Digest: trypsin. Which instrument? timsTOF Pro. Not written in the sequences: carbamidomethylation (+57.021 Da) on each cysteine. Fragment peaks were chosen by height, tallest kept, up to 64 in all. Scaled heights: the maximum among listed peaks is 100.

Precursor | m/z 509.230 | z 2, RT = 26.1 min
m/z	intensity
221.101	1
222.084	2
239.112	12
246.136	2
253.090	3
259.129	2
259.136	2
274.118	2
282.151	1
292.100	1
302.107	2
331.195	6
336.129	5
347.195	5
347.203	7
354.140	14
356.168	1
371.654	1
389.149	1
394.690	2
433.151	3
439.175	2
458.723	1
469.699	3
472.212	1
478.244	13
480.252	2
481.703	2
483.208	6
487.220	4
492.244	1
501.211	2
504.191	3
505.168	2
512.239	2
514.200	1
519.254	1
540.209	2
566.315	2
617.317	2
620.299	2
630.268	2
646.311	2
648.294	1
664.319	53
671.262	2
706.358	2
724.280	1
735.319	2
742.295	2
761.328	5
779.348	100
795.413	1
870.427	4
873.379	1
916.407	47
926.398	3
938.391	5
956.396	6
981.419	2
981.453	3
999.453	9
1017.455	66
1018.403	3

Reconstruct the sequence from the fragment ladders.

The precursor appears at m/z 509.230 with charge 2+; its neutral mass is 1016.445 Da.

Reading from the C-terminal end, the y series starts at water plus a proton (19.018):
y(n) 347.203: +328.185 = a gap of unknown composition
y(n) 478.244: +131.041 = M
y(n) 664.319: +186.075 = W
y(n) 779.348: +115.029 = D
y(n) 916.407: +137.059 = H
From the end of the y ladder to the whole peptide (MH+): 101.05 = T

For the b series, read from the N-terminus and start from a proton (1.007):
b2 239.112: +238.105 = possibly H + T
b3 354.140: +115.028 = D
b5 671.262: +317.122 = possibly M + W
b6 742.295: +71.033 = A
The last b ion falls 257.15 short of MH+ minus water, which corresponds to possibly E + K, or R + T

That gives THDWMA<gap 257.15>; these steps do not settle the rest.

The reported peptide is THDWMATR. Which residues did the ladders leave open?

257.15 = TR (calculated 257.149)
Its calculated mass is 1016.450 Da, and the precursor gives 1016.445.

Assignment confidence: 99%
Peak annotations: 221.101 -> b2-18, 239.112 -> b2, 253.090 -> HD internal, 259.136 -> y2-17, 336.129 -> b5(2+), 347.203 -> y3, 354.140 -> b3, 371.654 -> b6(2+), 433.151 -> DWM internal, 439.175 -> HDW internal, 478.244 -> y4, 504.191 -> DWMA internal, 646.311 -> y5-18, 664.319 -> y5, 671.262 -> b5, 724.280 -> b6-18, 742.295 -> b6, 761.328 -> y6-18, 779.348 -> y6, 916.407 -> y7, 1017.455 -> p